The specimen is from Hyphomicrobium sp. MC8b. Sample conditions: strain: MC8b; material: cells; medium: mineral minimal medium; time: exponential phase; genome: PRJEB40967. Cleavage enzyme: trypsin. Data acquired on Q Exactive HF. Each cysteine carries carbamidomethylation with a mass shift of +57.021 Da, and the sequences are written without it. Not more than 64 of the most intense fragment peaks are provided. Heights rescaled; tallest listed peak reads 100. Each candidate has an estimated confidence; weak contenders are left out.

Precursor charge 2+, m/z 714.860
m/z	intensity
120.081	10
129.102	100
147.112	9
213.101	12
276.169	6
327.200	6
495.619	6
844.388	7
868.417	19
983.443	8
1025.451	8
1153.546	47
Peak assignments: 147.112 (y1 +K); 868.417 (y7); 983.443 (y8 +D); 1153.546 (y10 +GL); 276.169 (b2 +FK); 129.102 (y1-H2O); 120.081 (F immonium)
Best candidate: FKGLDATDRDYK
Certainty: 0.90
Calculated monoisotopic mass: 1427.7045 Da | Backbone bonds with an ion: 4 of 11 | Observed mass: 1427.705 Da | Residues whose order the peaks leave open: F1-K2, G3-L4, A6-Y11